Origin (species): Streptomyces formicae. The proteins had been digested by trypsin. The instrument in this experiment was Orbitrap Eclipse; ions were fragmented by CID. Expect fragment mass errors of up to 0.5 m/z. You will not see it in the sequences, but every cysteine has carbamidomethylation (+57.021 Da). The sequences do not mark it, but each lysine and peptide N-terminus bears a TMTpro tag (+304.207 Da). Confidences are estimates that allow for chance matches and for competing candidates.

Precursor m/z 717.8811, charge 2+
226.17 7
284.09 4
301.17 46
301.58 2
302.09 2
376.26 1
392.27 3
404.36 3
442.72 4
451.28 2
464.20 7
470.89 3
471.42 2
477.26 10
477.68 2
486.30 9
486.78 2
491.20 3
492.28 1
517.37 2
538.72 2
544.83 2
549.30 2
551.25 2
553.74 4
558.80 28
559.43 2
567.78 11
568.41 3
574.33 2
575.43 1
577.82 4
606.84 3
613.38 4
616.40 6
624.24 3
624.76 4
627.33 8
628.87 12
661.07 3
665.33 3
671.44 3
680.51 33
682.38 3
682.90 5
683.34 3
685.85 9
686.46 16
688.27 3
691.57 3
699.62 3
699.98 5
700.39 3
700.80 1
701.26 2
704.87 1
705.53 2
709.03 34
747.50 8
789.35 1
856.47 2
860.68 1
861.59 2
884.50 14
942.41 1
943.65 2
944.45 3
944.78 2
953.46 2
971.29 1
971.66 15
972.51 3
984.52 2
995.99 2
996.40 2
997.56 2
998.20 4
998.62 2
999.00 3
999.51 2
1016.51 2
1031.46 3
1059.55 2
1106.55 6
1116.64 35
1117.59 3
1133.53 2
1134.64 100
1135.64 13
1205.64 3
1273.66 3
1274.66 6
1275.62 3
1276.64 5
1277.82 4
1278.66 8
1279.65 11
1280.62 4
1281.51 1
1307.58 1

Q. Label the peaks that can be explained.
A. {"y3": 301.17, "y4": 464.20, "y5": 551.25, "y6": 688.27, "y9": 1031.46, "b1": 404.36, "b4": 747.50, "b5": 884.50, "b6": 971.66, "b6++": 486.30, "b7": 1134.64, "b7++": 567.78, "b9++": 680.51, "y3-NH3": 284.09, "b6-H2O": 953.46, "b6-H2O++": 477.26, "b7-H2O": 1116.64, "b7-H2O++": 558.80, "precursor-H2O++": 709.03, "b6 isotope": 972.51, "b7-H2O isotope": 1117.59, "b7 isotope": 1135.64}

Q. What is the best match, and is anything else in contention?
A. VLTEHSYPQG
Confidence: confident

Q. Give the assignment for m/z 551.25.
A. m/z 551.25: y5, the last 5 residues (SYPQG), charge 1+.

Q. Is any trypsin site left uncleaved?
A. No missed sites.

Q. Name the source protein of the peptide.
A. Zinc-finger domain-containing protein (KY5_4052, A0A291QB94), residues 334 to 343.

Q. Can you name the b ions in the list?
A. b1, b4, b5, b6, b7 and b9.